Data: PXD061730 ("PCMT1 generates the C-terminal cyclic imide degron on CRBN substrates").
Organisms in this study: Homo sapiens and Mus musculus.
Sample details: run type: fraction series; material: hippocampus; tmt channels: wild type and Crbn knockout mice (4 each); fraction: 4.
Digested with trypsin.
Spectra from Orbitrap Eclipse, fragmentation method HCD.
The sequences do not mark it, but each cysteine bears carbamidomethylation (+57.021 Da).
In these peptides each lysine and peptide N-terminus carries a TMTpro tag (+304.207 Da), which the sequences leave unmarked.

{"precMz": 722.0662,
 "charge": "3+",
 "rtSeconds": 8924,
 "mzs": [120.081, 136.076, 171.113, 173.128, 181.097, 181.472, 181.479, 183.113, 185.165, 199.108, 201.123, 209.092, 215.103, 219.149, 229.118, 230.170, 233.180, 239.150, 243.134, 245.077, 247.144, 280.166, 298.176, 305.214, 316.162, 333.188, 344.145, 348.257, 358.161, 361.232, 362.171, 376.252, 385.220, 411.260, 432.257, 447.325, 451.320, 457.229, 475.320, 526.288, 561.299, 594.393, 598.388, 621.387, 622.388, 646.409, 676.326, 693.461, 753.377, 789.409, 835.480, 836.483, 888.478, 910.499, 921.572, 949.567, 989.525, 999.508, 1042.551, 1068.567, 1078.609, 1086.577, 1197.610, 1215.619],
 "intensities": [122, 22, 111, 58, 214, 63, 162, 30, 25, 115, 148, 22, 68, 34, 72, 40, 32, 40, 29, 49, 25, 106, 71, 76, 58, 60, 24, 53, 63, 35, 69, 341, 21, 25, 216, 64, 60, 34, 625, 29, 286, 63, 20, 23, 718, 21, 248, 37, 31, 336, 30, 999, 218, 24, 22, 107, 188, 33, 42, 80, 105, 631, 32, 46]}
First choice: AVFVDLEPTVIDEVRTG
Probability correct: 99%
Mods: only the fixed ones
Chemical formula: C91[13C]7H159N21[15N]2O31
Calculated monoisotopic mass: 2163.1748 Da
Mass error: +0.9 ppm
Share of listed intensity explained: 90%
Bond coverage: 13 of 16
What each peak is:
333.188  y3
432.257  y4
561.299  y5
676.326  y6
789.409  y7
888.478  y8
989.525  y9
1086.577  y10
1215.619  y11
376.252  b1
475.320  b2
622.388  b3
836.483  b5
949.567  b6
1078.609  b7
316.162  y3-NH3
1068.567  y10-H2O
1197.610  y11-H2O
348.257  a1
447.325  a2
594.393  a3
921.572  a6
171.113  int PT-CO
173.128  int TV-CO
181.097  int PT-H2O
183.113  int TV-H2O
199.108  int PT
201.123  int TV
215.103  int VD
219.149  int VF-CO
229.118  int DL
243.134  int LE
245.077  int DE
247.144  int VF
280.166  int PTV-H2O
298.176  int PTV
344.145  int DEV
358.161  int DLE
362.171  int FVD
385.220  int EVR
411.260  int PTVI
457.229  int VDLE
526.288  int PTVID
120.081  immonium F
305.214  whole tag